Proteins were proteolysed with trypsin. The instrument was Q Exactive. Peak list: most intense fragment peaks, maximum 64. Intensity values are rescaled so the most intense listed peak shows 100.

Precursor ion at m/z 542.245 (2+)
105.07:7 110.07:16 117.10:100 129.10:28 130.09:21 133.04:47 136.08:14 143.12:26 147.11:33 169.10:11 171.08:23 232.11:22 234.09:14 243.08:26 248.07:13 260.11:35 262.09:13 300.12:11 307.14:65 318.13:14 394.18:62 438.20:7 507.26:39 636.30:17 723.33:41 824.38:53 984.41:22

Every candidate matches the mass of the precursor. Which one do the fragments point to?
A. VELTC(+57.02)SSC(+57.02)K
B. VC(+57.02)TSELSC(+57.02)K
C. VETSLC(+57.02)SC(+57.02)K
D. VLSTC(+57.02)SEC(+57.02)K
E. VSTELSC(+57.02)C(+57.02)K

Option: B; peptide: VC(+57.02)TSELSC(+57.02)K.

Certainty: firm, 99%
Explained peaks: 129.10 = y1-H2O; 130.09 = y1-NH3; 133.04 = Imm-C(cam); 147.11 = y1; 232.11 = a2; 234.09 = int. C(+57.02)T-CO; 248.07 = int. SC(+57.02); 260.11 = b2; 262.09 = int. C(+57.02)T; 300.12 = int. TSE-H2O; 307.14 = y2; 318.13 = int. TSE; 394.18 = y3; 507.26 = y4; 636.30 = y5; 723.33 = y6; 824.38 = y7; 984.41 = y8